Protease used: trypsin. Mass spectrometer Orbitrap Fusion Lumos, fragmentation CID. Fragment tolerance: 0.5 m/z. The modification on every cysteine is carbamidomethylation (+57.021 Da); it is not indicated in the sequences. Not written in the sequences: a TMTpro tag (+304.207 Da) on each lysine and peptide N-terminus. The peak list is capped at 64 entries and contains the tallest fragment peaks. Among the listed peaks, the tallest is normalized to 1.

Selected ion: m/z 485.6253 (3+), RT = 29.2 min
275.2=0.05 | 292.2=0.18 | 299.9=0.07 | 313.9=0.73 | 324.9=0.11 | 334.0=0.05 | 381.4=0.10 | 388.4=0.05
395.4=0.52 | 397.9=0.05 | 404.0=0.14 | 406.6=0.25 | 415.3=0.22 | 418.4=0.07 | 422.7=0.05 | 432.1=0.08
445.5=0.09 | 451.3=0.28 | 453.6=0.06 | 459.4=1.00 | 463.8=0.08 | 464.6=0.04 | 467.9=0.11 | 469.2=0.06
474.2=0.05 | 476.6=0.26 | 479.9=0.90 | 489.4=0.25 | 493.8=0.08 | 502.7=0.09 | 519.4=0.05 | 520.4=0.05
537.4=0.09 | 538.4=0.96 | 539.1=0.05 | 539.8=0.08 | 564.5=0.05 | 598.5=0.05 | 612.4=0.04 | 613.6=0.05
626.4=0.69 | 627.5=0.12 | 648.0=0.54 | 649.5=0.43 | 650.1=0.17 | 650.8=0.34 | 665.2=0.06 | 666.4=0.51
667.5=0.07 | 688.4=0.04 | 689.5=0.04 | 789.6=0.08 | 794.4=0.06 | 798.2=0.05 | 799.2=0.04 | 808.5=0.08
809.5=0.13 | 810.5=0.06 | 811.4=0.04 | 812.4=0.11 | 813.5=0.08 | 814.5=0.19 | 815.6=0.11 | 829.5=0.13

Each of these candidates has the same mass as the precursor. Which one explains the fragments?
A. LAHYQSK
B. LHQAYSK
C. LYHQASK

Choose A, LAHYQSK.

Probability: 99%
Peak identities: 313.9 [b3^2] | 395.4 [b4^2] | 415.3 [y4^2] | 418.4 [b1] | 451.3 [y1] | 459.4 [b5^2] | 479.9 [precursor-18^3] | 489.4 [b2] | 502.7 [b6^2] | 519.4 [y6^2] | 520.4 [y2-18] | 538.4 [y2] | 598.5 [a3] | 626.4 [b3] | 627.5 [b3 iso1] | 666.4 [y3] | 667.5 [y3 iso1] | 829.5 [y4]